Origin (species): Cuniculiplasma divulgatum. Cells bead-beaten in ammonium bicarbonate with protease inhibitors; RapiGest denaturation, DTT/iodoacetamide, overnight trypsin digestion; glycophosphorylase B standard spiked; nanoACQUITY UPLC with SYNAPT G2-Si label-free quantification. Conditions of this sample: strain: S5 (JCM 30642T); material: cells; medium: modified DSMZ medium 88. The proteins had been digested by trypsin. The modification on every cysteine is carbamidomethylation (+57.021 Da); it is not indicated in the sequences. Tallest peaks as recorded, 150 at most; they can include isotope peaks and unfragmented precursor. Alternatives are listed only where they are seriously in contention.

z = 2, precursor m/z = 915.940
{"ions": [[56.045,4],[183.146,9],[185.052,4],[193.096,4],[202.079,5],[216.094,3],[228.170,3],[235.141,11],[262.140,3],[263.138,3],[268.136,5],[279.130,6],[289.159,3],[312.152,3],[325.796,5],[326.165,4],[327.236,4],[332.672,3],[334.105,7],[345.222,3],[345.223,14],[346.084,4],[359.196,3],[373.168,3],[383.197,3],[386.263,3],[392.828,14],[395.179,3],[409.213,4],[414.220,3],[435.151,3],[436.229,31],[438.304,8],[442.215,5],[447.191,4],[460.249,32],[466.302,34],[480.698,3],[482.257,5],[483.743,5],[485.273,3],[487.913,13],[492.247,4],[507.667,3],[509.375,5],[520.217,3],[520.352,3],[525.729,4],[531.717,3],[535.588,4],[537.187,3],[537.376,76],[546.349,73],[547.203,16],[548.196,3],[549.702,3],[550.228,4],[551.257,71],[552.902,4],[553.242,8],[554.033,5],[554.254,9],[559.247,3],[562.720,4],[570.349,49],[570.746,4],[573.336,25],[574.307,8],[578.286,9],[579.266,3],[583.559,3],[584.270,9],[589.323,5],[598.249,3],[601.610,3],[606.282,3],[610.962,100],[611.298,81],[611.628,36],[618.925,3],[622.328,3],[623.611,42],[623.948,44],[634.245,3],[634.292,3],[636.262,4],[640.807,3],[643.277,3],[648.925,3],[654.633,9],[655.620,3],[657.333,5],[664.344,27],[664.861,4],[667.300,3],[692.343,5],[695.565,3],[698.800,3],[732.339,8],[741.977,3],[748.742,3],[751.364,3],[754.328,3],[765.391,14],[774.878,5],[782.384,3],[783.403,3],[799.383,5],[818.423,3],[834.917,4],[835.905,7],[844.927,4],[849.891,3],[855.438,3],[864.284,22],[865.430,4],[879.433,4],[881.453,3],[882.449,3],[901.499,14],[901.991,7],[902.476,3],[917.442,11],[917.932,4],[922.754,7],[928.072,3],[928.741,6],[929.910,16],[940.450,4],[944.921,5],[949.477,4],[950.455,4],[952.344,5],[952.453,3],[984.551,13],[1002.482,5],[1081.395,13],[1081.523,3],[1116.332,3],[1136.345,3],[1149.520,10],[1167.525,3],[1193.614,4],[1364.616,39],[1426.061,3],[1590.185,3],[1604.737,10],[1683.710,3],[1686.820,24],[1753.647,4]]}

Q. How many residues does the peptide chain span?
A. 17 residues long.

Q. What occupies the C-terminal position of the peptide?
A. Residue: arginine (R).

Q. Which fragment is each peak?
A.
b3: 202.079
y2: 289.159
y3: 436.229
y8++: 483.743
y4: 551.257
b12++: 584.270
b13++: 640.807
y5: 664.344
b8: 751.364
y6: 765.391
y15-H2O++: 834.917
b9: 865.430
y7: 879.433
b10: 952.453
b12-H2O: 1149.520
b12: 1167.525
y10: 1193.614
y15: 1686.820

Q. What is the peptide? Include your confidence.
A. GSGGLEHLNSNTIDFNR (confidence 99%)